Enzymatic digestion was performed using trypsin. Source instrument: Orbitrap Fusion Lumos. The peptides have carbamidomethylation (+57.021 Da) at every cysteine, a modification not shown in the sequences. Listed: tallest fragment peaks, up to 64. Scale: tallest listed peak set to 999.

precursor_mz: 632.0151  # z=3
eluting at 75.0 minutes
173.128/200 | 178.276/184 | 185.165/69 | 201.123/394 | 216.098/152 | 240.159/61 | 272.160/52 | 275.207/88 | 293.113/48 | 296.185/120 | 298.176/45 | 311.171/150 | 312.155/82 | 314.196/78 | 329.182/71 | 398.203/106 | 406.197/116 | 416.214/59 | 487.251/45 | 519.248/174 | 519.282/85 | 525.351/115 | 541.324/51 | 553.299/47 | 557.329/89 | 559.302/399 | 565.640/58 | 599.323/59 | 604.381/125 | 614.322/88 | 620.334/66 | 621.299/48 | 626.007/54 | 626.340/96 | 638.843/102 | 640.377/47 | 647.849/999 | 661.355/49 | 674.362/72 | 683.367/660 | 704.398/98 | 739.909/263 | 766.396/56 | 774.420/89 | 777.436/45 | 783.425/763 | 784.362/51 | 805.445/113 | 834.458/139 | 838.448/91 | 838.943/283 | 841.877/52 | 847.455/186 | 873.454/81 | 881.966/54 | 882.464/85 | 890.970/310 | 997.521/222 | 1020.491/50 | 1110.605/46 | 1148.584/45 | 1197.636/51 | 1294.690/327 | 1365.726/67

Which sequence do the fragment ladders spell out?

The 3+ precursor at m/z 632.0151 corresponds to a neutral mass of 1893.023 Da.

We read the y series from the C-terminus, starting from water plus a proton (19.018):
y2 275.207: +256.189 = perhaps K + K
y4 525.351: +250.144 = maybe H + L/I; order not shown
y5 640.377: +115.026 = D
y6 777.436: +137.059 = H
y7 834.458: +57.022 = G
y8 997.521: +163.063 = Y
y9 1110.605: +113.084 = L/I
y10 1197.636: +87.031 = S
y11 1294.690: +97.054 = P
y12 1365.726: +71.036 = A
Gap from the last y ion to MH+: 528.30 = an unassigned stretch

The b ladder begins at 1.007 (a proton) and is read from the N-terminus:
b2 201.123: +200.116 = maybe L/I + S, or T + V; order not shown
b3 329.182: +128.059 = Q
b4 416.214: +87.032 = S

Given the precursor mass, the b ion at 416.214 and the y ion at 1365.726 break bonds that are 113.10 apart: L/I

Partial sequence: [200.116 Da]QSLAPSLYGHD[250.144 Da][256.189 Da]. I and L are not distinguished.

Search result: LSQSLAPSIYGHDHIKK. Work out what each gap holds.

200.116: LS, 200.116 by calculation
250.144: HI, 250.143 by calculation
256.189: KK, 256.190 by calculation
The whole peptide comes to 1893.011 Da, against 1893.023 measured.

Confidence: highly likely, 90%
Interpreted peaks:
ion	m/z
a2	173.128
b2	201.123
int SQ	216.098
int SLA	272.160
y2	275.207
int PSI	298.176
b3-H2O	311.171
b3-NH3	312.155
b3	329.182
b4-H2O	398.203
b4	416.214
y4	525.351
y10^2	599.323
parent-H2O^3	626.007
parent-NH3^3	626.340
y11-H2O^2	638.843
y5	640.377
y11^2	647.849
y12-H2O^2	674.362
y12^2	683.367
y13^2	739.909
y14-H2O^2	774.420
y6	777.436
y14^2	783.425
y7	834.458
y15-H2O^2	838.448
y15-NH3^2	838.943
y15^2	847.455
y16-H2O^2	881.966
y16-NH3^2	882.464
y16^2	890.970
y8	997.521
y9	1110.605
y10	1197.636
y11	1294.690
y12	1365.726